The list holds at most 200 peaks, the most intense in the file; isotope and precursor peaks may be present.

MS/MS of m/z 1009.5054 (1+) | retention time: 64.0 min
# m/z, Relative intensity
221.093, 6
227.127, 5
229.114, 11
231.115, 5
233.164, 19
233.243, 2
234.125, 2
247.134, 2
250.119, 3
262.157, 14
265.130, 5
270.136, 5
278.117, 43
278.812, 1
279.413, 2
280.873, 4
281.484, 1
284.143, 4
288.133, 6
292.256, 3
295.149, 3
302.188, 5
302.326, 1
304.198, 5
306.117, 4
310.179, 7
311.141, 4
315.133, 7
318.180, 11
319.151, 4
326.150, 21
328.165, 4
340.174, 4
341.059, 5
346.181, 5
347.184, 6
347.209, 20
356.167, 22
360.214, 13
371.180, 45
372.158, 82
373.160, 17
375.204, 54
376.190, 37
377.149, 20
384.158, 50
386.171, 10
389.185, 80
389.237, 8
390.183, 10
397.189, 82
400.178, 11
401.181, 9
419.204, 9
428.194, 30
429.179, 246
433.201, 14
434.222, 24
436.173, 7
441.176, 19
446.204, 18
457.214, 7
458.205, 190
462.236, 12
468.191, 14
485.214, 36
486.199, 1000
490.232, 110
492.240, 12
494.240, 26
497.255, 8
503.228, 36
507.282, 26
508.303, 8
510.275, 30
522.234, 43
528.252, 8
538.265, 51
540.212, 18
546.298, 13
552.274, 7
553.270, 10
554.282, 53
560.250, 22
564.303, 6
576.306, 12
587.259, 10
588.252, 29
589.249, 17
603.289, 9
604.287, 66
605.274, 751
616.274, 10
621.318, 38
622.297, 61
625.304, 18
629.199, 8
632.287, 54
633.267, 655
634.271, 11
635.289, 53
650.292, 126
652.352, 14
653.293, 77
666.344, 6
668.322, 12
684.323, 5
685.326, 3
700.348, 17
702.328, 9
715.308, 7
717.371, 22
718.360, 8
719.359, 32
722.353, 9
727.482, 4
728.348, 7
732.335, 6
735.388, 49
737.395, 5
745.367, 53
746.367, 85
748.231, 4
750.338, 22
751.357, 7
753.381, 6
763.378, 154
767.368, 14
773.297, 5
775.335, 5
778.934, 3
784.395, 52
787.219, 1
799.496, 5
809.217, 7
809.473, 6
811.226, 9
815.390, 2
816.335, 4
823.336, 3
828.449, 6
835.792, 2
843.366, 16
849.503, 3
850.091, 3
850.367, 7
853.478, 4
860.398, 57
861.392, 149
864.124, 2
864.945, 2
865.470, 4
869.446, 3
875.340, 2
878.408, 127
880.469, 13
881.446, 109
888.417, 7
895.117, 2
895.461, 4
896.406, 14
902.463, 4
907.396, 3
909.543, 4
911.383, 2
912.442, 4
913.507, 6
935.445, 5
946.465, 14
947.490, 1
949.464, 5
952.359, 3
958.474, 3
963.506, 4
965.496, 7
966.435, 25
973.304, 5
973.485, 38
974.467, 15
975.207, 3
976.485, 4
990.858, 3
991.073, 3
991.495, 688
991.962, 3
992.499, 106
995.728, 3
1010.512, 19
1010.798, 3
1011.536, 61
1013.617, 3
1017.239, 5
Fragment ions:
y2 247.134
y3 360.214
y4 507.282
y5 564.303
y6 621.318
y7 784.395
y8 881.446
b3 389.185
b4 446.204
b5 503.228
b6 650.292
b7 763.378
b8 878.408
y5-H2O 546.298
b4-H2O 428.194
b4-NH3 429.179
b5-H2O 485.214
b5-NH3 486.199
b6-H2O 632.287
b6-NH3 633.267
b7-H2O 745.367
b7-NH3 746.367
b8-H2O 860.398
b8-NH3 861.392
a6 622.297
a7 735.388
precursor-H2O 991.495
int YG 221.093
int YGG 278.117
int GFL 318.180
int GGFL 375.204
int FLD 376.190
int PYGGF 522.234
b3 isotope 390.183
b6-NH3 isotope 634.271
precursor-H2O isotope 992.499
Best candidate: QPYGGFLDI (almost certain)
PTMs: none
Formula: C48H68N10O14
Calculated mass: 1008.4916 Da
Precursor error: +6.4 ppm
Explained intensity: 60%
Bonds covered: 8 of 8
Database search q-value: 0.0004
Source protein: Cyclin-G-associated kinase (GAK, O14976)
Location: 369-377
Protein's organism: Homo sapiens
Residues the ladder does not order: none

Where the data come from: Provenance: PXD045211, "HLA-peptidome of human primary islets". Organism of origin: Homo sapiens. Sample details: material: pancreatic islets; clinical group: non-diabetic donor; treatment: none (untreated); extract: HLA class I-bound peptides (W6/32 immunoprecipitation). Enzyme field: none; sample not digested. Instrument for these spectra: timsTOF SCP.